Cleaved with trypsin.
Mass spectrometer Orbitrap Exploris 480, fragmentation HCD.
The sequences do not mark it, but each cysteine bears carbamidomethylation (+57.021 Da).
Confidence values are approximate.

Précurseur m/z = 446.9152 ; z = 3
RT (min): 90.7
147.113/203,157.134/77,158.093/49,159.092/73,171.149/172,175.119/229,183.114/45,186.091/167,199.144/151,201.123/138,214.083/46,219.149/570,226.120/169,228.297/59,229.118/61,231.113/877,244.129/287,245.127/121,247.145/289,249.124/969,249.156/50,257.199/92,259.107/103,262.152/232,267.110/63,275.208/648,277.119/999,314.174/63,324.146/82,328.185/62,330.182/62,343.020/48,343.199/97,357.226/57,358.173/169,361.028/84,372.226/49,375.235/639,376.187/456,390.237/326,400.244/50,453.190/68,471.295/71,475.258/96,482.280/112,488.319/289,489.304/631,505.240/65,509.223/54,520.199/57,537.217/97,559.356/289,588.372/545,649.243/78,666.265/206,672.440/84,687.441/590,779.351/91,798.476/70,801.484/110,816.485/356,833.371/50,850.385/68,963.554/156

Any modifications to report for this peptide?
No.

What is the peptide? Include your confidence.
EFVFEVVVDKK, probability 0.99

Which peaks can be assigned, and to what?
147.113: y1
171.149: int. VV-CO
199.144: int. VV
201.123: int. EV-CO
219.149: int. FV-CO
229.118: int. EV
244.129: int. DK
247.145: int. FV
249.124: a2
257.199: y2-H2O
259.107: b2-H2O
275.208: y2
277.119: b2
314.174: int. VVD
328.185: int. EVV
343.199: int. VDK
358.173: b3-H2O
372.226: y3-H2O
376.187: b3
390.237: y3
471.295: y4-H2O
475.258: int. VFEV
482.280: y8 2+
489.304: y4
505.240: b4-H2O
588.372: y5
687.441: y6
798.476: y7-H2O
816.485: y7
963.554: y8

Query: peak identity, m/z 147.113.
m/z 147.113 is y1: the last residue (K), charge 1+.

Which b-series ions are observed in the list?
b2 and b3.